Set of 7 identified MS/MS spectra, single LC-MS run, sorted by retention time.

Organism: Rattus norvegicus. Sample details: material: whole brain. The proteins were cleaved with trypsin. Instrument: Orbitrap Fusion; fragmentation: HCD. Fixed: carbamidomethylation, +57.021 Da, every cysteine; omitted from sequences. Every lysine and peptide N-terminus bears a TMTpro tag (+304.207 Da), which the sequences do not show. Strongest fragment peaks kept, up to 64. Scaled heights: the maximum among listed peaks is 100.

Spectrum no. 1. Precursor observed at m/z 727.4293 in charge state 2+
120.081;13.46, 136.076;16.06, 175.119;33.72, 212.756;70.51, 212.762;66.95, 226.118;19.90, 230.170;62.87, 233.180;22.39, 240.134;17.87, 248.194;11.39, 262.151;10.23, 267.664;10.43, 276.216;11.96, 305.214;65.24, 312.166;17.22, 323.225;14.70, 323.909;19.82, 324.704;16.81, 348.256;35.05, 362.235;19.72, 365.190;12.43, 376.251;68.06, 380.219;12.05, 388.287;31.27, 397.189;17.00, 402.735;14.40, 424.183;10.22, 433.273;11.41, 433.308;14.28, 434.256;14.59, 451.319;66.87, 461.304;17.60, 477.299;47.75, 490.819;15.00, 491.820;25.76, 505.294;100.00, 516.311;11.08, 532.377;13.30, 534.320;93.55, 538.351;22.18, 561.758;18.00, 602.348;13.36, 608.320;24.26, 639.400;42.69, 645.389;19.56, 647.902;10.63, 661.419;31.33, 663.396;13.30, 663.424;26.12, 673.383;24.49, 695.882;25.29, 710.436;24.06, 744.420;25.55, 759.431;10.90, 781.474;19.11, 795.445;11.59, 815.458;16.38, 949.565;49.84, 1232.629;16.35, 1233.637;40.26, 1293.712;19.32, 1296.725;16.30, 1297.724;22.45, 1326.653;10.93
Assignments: 451.319 (y1) | 538.351 (y2) | 639.400 (y3) | 710.436 (y4) | 781.474 (y5) | 949.565 (y7) | 376.251 (b1) | 505.294 (b2) | 602.348 (b3) | 673.383 (b4) | 744.420 (b5) | 815.458 (b6) | 433.308 (y1-H2O) | 348.256 (a1) | 477.299 (a2) | 645.389 (a4) | 240.134 (int(PAA)) | 305.214 (whole tag)
Plausible peptides: {"AEPAAATSK": "99%"}
Chemical formula: C51[13C]14H110N12[15N]4O20
Error: +0.5 ppm
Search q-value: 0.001
Residues whose order the peaks leave open: none

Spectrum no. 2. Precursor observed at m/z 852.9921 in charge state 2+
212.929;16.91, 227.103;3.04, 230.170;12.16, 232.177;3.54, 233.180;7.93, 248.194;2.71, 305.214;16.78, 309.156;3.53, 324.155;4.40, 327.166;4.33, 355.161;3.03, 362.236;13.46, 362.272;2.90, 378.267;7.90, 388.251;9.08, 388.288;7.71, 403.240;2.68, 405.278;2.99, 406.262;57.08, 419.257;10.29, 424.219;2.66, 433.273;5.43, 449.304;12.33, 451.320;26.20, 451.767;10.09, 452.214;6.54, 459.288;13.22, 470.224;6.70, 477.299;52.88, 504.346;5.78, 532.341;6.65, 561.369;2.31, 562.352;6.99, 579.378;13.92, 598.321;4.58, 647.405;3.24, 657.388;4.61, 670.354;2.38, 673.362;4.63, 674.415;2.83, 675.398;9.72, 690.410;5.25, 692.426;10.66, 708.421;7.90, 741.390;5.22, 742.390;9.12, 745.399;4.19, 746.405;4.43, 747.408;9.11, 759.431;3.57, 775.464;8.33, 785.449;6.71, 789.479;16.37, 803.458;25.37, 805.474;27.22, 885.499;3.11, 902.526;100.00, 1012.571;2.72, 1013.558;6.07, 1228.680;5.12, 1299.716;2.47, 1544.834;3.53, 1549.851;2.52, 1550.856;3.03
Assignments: 451.320 (y1) | 579.378 (y2) | 708.421 (y3) | 805.474 (y4) | 902.526 (y5) | 451.767 (y5++) | 1228.680 (y8) | 1299.716 (y9) | 406.262 (b1) | 477.299 (b2) | 675.398 (b4) | 803.458 (b5) | 561.369 (y2-H2O) | 562.352 (y2-NH3) | 690.410 (y3-H2O) | 885.499 (y5-NH3) | 1012.571 (y6-H2O) | 1013.558 (y6-NH3) | 459.288 (b2-H2O) | 657.388 (b4-H2O) | 785.449 (b5-H2O) | 378.267 (a1) | 449.304 (a2) | 647.405 (a4) | 775.464 (a5) | 227.103 (int(PE)) | 309.156 (int(PTQ-H2O)) | 324.155 (int(PPE)) | 327.166 (int(PTQ)) | 355.161 (int(PEQ)) | 424.219 (int(PTQP)) | 452.214 (int(QPPE)) | 305.214 (whole tag)
Plausible peptides: {"TAPTQPPEQK": "99%"}
Chemical formula: C63[13C]14H127N15[15N]4O23
Error: -0.4 ppm
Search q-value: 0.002
Residues whose order the peaks leave open: P3-T4

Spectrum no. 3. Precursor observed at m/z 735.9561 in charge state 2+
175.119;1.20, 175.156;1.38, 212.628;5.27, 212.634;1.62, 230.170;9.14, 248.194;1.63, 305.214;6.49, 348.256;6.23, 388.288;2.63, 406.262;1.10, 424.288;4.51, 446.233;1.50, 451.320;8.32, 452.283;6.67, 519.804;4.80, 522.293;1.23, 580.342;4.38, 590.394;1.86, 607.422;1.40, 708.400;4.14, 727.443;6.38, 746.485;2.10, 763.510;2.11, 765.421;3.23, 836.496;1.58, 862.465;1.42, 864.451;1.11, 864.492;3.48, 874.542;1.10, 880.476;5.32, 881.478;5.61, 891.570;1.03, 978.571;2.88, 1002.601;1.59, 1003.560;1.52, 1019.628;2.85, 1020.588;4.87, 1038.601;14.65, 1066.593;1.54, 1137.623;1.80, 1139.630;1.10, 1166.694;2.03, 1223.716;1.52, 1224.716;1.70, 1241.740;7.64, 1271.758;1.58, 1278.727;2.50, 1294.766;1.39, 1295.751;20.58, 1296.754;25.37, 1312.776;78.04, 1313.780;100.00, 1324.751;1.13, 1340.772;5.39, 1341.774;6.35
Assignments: 451.320 (y1) | 607.422 (y2) | 763.510 (y4) | 891.570 (y5) | 1019.628 (y6) | 452.283 (b1) | 580.342 (b2) | 708.400 (b3) | 765.421 (b4) | 864.492 (b5) | 1020.588 (b6) | 590.394 (y2-NH3) | 746.485 (y4-NH3) | 874.542 (y5-NH3) | 1002.601 (y6-NH3) | 1003.560 (b6-NH3) | 424.288 (a1) | 836.496 (a5) | 727.443 (prec-NH3++) | 305.214 (whole tag)
Plausible peptides: {"FQQGVRK": "99%"}
Chemical formula: C54[13C]14H113N15[15N]4O16
Error: +0.9 ppm
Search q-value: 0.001
Residues whose order the peaks leave open: none

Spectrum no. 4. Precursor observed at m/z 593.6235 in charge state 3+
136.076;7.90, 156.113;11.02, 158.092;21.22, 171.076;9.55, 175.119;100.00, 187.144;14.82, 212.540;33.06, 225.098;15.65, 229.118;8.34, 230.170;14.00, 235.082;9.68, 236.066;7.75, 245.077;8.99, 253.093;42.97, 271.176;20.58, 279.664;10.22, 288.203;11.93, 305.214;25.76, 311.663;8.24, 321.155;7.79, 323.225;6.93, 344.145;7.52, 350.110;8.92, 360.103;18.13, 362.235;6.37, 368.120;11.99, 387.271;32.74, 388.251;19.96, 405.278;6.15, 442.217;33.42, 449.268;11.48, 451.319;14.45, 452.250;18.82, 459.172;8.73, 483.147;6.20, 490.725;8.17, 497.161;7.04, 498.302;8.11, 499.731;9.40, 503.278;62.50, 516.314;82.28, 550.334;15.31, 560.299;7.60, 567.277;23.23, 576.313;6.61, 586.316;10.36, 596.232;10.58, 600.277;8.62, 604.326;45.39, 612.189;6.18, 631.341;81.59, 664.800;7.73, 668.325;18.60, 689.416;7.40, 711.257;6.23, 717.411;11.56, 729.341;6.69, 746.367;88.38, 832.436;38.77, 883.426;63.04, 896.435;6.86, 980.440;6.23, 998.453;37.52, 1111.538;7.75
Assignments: 175.119 (y1) | 288.203 (y2) | 387.271 (y3) | 516.314 (y4) | 631.341 (y5) | 746.367 (y6) | 883.426 (y7) | 442.217 (y7++) | 998.453 (y8) | 499.731 (y8++) | 1111.538 (y9) | 452.250 (b1) | 567.277 (b2) | 668.325 (b3) | 896.435 (b5) | 158.092 (y1-NH3) | 271.176 (y2-NH3) | 498.302 (y4-H2O) | 729.341 (y6-NH3) | 980.440 (y8-H2O) | 490.725 (y8-H2O++) | 503.278 (b2-CH4SO) | 604.326 (b3-CH4SO) | 717.411 (b4-CH4SO) | 832.436 (b5-CH4SO) | 225.098 (int(DH-CO)) | 229.118 (int(ID)) | 245.077 (int(DE)) | 253.093 (int(DH)) | 344.145 (int(DEV)) | 360.103 (int(DDE)) | 368.120 (int(DHD)) | 459.172 (int(DDEV)) | 483.147 (int(DHDD)) | 497.161 (int(HDDE)) | 305.214 (whole tag)
Plausible peptides: {"M(+15.99)DTIDHDDEVIR": "99%"}
Chemical formula: C67[13C]7H120N18[15N]2O28S
Error: +0.5 ppm
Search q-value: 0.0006
Residues whose order the peaks leave open: none

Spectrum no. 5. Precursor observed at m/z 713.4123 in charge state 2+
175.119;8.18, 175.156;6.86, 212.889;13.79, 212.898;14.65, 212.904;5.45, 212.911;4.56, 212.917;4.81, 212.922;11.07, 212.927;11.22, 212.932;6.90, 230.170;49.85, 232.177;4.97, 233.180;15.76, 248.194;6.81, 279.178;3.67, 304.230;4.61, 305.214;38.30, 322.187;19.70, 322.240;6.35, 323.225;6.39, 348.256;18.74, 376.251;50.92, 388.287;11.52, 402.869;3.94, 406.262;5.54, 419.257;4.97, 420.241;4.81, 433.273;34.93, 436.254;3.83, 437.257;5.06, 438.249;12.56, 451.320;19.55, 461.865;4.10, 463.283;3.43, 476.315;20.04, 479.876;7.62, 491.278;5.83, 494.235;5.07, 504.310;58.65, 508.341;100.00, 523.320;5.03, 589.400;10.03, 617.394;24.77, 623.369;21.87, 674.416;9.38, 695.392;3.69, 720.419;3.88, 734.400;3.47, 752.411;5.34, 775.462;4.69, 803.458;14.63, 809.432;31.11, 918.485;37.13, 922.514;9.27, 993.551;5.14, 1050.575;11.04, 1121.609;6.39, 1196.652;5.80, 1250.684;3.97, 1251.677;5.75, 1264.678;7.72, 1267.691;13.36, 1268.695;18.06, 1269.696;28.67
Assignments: 451.320 (y1) | 508.341 (y2) | 623.369 (y3) | 752.411 (y4) | 809.432 (y5) | 922.514 (y6) | 993.551 (y7) | 1050.575 (y8) | 376.251 (b1) | 433.273 (b2) | 504.310 (b3) | 617.394 (b4) | 674.416 (b5) | 803.458 (b6) | 918.485 (b7) | 734.400 (y4-H2O) | 348.256 (a1) | 476.315 (a3) | 589.400 (a4) | 775.462 (a6) | 305.214 (whole tag)
Plausible peptides: {"AGALGEDGK": "99%"}
Chemical formula: C49[13C]14H106N12[15N]4O20
Error: -1.4 ppm
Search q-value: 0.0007
Residues whose order the peaks leave open: none

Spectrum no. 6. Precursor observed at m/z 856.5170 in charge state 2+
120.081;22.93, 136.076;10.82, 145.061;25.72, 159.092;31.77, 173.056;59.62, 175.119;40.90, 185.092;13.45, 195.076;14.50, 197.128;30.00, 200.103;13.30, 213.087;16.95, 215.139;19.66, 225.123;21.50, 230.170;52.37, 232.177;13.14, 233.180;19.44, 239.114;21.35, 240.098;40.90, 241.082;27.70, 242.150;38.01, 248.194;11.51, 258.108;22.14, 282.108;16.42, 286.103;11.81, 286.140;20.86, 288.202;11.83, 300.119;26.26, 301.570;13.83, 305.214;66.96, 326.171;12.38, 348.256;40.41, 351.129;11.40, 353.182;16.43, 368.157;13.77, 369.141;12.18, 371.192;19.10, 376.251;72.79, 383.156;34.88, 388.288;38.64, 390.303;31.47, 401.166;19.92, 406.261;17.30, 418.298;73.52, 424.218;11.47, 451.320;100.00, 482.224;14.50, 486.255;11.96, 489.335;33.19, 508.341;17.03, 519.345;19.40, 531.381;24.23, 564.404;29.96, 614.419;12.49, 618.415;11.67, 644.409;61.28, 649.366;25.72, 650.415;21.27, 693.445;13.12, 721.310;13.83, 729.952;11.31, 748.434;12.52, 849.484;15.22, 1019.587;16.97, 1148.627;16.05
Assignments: 451.320 (y1) | 564.404 (y2) | 693.445 (y3) | 376.251 (b1) | 489.335 (b2) | 649.366 (b3) | 748.434 (b4) | 849.484 (b5) | 1019.587 (b7) | 1148.627 (b8) | 348.256 (a1) | 305.214 (whole tag)
Plausible peptides: {"ALCVTGLELK": "99%"}
Chemical formula: C64[13C]14H136N14[15N]4O21S
Error: -0.3 ppm
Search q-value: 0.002
Residues whose order the peaks leave open: G6-L7

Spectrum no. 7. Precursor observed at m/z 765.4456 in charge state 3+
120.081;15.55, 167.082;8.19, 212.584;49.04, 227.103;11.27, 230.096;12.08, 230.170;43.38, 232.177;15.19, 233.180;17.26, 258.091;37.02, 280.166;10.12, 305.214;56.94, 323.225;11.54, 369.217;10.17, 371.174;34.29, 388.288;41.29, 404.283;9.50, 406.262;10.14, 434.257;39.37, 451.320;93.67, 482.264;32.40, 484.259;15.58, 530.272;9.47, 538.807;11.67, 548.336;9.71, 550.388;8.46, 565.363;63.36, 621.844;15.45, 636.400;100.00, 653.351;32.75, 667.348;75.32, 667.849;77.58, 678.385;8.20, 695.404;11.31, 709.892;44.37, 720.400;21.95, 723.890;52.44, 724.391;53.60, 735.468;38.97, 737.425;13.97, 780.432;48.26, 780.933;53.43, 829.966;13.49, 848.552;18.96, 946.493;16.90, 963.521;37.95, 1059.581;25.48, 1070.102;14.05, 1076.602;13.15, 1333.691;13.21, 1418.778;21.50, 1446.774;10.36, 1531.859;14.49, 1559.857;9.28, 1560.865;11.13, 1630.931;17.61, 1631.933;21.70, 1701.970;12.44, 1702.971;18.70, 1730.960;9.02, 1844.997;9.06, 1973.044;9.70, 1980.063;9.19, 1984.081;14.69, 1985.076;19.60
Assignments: 451.320 (y1) | 565.363 (y2) | 636.400 (y3) | 735.468 (y4) | 848.552 (y5) | 434.257 (b1) | 737.425 (b3) | 369.217 (b3++) | 963.521 (b5) | 482.264 (b5++) | 1076.602 (b6) | 538.807 (b6++) | 1333.691 (b8) | 667.348 (b8++) | 1446.774 (b9) | 723.890 (b9++) | 1559.857 (b10) | 780.432 (b10++) | 829.966 (b11++) | 548.336 (y2-NH3) | 720.400 (b3-NH3) | 946.493 (b5-NH3) | 1059.581 (b6-NH3) | 406.262 (a1) | 1418.778 (a9) | 1531.859 (a10) | 227.103 (int(PE)) | 230.096 (int(PC-CO)) | 258.091 (int(PC)) | 371.174 (int(IPC)) | 484.259 (int(IPCI)) | 530.272 (int(FRPE)) | 120.081 (imm(F)) | 305.214 (whole tag) | 667.849 (b8++ 13C) | 724.391 (b9++ 13C) | 780.933 (b10++ 13C) | 1560.865 (b10 13C)
Plausible peptides: {"EFRPEIPCILVANK": "99%"}
Chemical formula: C92[13C]14H174N22[15N]4O27S
Error: +1.6 ppm
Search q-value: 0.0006
Residues whose order the peaks leave open: F2-R3, P4-E5, P7-C8